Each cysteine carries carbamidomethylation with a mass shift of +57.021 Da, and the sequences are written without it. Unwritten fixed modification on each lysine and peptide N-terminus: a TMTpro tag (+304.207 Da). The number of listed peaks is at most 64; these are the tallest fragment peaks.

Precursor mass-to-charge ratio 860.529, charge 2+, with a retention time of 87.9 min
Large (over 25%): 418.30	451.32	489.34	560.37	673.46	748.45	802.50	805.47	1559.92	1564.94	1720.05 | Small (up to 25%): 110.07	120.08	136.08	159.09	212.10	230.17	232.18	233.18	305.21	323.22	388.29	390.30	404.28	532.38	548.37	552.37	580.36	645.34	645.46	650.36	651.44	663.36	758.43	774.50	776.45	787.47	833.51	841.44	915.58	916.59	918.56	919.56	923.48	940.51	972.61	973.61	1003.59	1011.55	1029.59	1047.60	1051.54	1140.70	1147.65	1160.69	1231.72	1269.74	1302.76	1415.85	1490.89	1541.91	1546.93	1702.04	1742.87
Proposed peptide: IAALELGPAEK
Match confidence: 0.99
Molecular formula: C66[13C]14H136N14[15N]4O22
Bonds covered: 9 of 10
Protein: Rap1 GTPase-GDP dissociation stimulator 1 (Rap1gds1, A0A0G2K1D2)
Cleavage: one end was not made by the enzyme
Residues the ladder does not order: P8-A9
Fragment annotation:
mz,ion
1720.05,p
805.47,y5
802.50,b5
748.45,y4
418.30,b1
560.37,b3
451.32,y1
673.46,b4
489.34,b2
305.21,whole tag
1047.60,y7
390.30,a1
1302.76,y10
916.59,b6 isotope
915.58,b6
919.56,y6 isotope
580.36,y2
918.56,y6
973.61,b7 isotope
1160.69,y8
972.61,b7
1231.72,y9
1269.74,b10
774.50,a5
1029.59,y7-H2O
645.46,a4
1140.70,b9
532.38,a3
787.47,y5-H2O

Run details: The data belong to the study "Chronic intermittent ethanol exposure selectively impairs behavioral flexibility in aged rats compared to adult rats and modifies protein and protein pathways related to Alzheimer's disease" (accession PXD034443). Sample species: Rattus norvegicus. Cleaved with trypsin. Mass spectrometer used: Q Exactive HF.